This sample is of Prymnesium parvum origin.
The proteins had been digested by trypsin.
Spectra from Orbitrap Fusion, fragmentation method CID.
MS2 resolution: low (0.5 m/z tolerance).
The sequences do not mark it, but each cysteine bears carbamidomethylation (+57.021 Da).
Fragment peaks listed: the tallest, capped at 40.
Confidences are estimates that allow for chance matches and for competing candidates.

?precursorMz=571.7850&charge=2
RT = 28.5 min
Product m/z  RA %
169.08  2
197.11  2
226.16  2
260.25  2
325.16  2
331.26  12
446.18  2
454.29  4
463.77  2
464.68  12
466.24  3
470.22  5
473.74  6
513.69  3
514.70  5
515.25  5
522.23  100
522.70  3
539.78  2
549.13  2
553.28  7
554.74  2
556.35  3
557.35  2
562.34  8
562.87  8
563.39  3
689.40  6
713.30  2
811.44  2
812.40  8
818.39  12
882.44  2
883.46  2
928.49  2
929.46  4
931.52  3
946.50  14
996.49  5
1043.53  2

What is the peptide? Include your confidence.
VPQEDQDAIK
ID confidence: very high, 99%
Also possible: nothing close

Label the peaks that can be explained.
  260.25 y2
  331.26 y3
  689.40 y6
  818.39 y7
  946.50 y8
  473.74 y8++
  1043.53 y9
  522.23 y9++
  197.11 b2
  454.29 b4
  812.40 b7
  883.46 b8
  996.49 b9
  556.35 y5-H2O
  928.49 y8-H2O
  929.46 y8-NH3
  464.68 y8-H2O++
  562.87 precursor-H2O++

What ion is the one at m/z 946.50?
m/z: 946.50 | Ion: y8 | Description: the last 8 residues (QEDQDAIK), charge 1+